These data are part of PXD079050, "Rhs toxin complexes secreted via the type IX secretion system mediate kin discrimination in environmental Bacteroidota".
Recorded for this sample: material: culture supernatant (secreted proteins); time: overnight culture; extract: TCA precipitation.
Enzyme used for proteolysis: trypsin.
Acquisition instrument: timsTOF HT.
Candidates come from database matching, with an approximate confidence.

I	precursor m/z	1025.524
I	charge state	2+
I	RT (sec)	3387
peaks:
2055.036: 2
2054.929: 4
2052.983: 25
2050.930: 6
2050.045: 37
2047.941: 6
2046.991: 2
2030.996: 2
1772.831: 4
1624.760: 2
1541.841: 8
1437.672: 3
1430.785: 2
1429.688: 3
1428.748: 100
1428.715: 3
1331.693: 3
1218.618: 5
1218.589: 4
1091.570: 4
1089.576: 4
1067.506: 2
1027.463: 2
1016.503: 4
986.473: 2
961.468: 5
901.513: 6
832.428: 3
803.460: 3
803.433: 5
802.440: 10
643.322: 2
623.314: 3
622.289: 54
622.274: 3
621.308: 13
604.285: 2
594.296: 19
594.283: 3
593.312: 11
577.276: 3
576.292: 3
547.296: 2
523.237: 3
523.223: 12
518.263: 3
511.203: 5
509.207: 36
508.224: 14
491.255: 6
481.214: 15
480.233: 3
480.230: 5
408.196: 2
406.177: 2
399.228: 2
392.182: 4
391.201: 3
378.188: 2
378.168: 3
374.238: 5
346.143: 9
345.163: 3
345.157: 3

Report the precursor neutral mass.
2049.033 Da, obtained as 2 × (m/z − 1.00728).

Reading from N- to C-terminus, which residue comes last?
K = lysine.

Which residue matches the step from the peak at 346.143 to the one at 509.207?
The two peaks differ by 163.064; this matches tyrosine (Y), residue mass 163.063.

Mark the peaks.
b3 = 346.14 | y3 = 374.24 | int VN(+0.98)Y = 378.17 | int N(+0.98)YI = 392.18 | a4 = 481.21 | b4 = 509.21 | a5 = 594.30 | b5-18 = 604.29 | b5 = 622.29 | y7 = 802.44 | b7 = 832.43 | y8 = 901.51 | b8 = 961.47 | precursor-18^2+ = 1016.50 | y10 = 1089.58 | y11 = 1218.62 | y12 = 1331.69 | y13 = 1428.75 | y14 = 1541.84 | precursor = 2050.05

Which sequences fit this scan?
MVN(+0.98)YIPIEGMVSQNVLNK [85%]

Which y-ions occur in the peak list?
y3, y7, y8, y10, y11, y12, y13 and y14.

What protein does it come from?
Uncharacterized protein (D1631_02835, A0A3M7TBQ4), residues 167 to 184 (other genes whose proteins hold it: 1).

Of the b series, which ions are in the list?
b3, b4, b5, b7 and b8.

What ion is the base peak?
m/z: 1428.748 | Ion: y13 | Description: the last 13 residues (PIEGMVSQNVLNK), charge 1+